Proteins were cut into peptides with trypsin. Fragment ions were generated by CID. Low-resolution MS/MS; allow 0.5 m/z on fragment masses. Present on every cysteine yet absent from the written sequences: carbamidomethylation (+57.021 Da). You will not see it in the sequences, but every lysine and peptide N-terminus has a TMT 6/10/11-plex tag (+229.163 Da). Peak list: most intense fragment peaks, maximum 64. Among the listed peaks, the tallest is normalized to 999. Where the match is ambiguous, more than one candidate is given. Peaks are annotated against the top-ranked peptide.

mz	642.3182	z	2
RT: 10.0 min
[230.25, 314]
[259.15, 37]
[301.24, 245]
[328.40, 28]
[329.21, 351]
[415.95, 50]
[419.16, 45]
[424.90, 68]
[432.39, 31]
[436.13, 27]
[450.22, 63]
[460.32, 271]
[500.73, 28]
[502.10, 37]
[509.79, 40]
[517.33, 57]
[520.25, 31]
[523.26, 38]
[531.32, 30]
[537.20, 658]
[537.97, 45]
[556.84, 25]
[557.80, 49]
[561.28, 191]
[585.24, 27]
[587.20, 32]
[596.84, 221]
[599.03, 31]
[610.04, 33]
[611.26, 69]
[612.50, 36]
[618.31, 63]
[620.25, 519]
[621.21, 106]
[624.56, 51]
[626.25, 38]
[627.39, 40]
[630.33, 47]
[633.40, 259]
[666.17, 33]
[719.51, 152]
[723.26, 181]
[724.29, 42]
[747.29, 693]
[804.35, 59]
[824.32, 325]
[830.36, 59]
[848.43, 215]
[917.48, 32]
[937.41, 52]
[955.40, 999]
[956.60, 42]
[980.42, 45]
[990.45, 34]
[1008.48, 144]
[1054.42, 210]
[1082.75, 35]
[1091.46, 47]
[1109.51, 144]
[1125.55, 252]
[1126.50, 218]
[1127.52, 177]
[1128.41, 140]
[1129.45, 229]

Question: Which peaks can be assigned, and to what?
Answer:
436.13,y3 +CTR
537.20,y4 +T
666.17,y5 +E
723.26,y6 +G
824.32,y7 +T
955.40,y8 +M
329.21,b1 +V
460.32,b2 +M
561.28,b3 +T
618.31,b4 +G
747.29,b5 +E
848.43,b6 +T
1008.48,b7 +C
1109.51,b8 +T
259.15,y2-NH3
419.16,y3-NH3
520.25,y4-NH3
937.41,y8-H2O
830.36,b6-H2O
990.45,b7-H2O
1091.46,b8-H2O
301.24,a1
432.39,a2
980.42,a7
633.40,precursor-H2O^2
724.29,y6 13C

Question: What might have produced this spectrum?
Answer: VMTGETCTR
Probability correct: 99%